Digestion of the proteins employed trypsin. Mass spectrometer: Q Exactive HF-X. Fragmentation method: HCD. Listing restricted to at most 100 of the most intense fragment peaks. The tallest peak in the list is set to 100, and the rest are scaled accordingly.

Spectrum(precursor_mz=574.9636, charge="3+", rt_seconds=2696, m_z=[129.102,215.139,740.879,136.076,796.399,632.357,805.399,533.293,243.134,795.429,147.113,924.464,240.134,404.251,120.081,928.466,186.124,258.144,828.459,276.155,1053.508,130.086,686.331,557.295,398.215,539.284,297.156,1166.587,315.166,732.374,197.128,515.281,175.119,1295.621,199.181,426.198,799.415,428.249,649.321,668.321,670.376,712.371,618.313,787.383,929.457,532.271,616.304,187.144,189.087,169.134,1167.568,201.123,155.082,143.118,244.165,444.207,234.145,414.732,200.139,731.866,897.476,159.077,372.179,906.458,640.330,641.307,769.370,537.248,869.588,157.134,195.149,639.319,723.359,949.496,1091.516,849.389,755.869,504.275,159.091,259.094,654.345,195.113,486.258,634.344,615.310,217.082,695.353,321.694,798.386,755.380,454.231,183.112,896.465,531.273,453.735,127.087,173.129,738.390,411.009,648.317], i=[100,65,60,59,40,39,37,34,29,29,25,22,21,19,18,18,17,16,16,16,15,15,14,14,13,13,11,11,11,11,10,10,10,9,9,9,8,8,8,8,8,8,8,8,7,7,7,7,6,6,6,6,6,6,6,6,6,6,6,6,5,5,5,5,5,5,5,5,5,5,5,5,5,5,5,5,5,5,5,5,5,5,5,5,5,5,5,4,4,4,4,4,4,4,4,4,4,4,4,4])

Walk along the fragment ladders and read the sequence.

Precursor m/z 574.9636 at 3+ works out to 1721.869 Da neutral mass.

With water plus a proton (19.018) as the starting point, the y ladder from the C-terminus reads:
y1 147.113: +128.095 = K
y2 276.155: +129.042 = E
y3 404.251: +128.096 = K
y4 533.293: +129.042 = E
y5 632.357: +99.064 = V
y6 795.429: +163.072 = Y
y7 924.464: +129.035 = E
y8 1053.508: +129.044 = E
y9 1166.587: +113.079 = L/I
y10 1295.621: +129.034 = E
Subtracting the last y ion from MH+: 427.26 = residues left unassigned

Start at 1.007 (a proton) and follow the b series from the N-terminus:
b2 243.134: +242.127 = a gap that could be E + L/I, or K + N
b4 428.249: +185.115 = a gap that could be G + K
b5 557.295: +129.046 = E
b6 670.376: +113.081 = L/I
b7 799.415: +129.039 = E
b8 928.466: +129.051 = E
b9 1091.516: +163.050 = Y

Partial sequence: <gap 242.127><gap 185.115>ELEEYVEKEK. L = Leu or Ile.

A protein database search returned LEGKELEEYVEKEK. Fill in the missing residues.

The gap of 242.127 is LE, calculated 242.127.
The gap of 185.115 is GK, calculated 185.116.
Whole peptide: calculated 1721.872 Da, measured 1721.869.

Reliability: almost certain
Peak assignments: 147.113 -> y1 +K | 276.155 -> y2 +E | 404.251 -> y3 +K | 533.293 -> y4 +E | 632.357 -> y5 +V | 795.429 -> y6 +Y | 398.215 -> y6++ | 924.464 -> y7 +E | 1053.508 -> y8 +E | 1166.587 -> y9 +L | 1295.621 -> y10 +E | 648.317 -> y10++ | 712.371 -> y11++ +K | 740.879 -> y12++ +G | 805.399 -> y13++ +E | 243.134 -> b2 +LE | 428.249 -> b4 +GK | 557.295 -> b5 +E | 670.376 -> b6 +L | 799.415 -> b7 +E | 928.466 -> b8 +E | 1091.516 -> b9 +Y | 129.102 -> y1-H2O | 130.086 -> y1-NH3 | 258.144 -> y2-H2O | 515.281 -> y4-H2O | 906.458 -> y7-H2O | 453.735 -> y7-H2O++ | 454.231 -> y7-NH3++ | 639.319 -> y10-H2O++ | 731.866 -> y12-H2O++ | 732.374 -> y12-NH3++ | 796.399 -> y13-H2O++ | 539.284 -> b5-H2O | 215.139 -> a2 | 186.124 -> GK internal | 259.094 -> EE internal | 297.156 -> EGK-H2O internal | 315.166 -> EGK internal | 444.207 -> EGKE internal | 486.258 -> VEKE internal | 136.076 -> imm. Y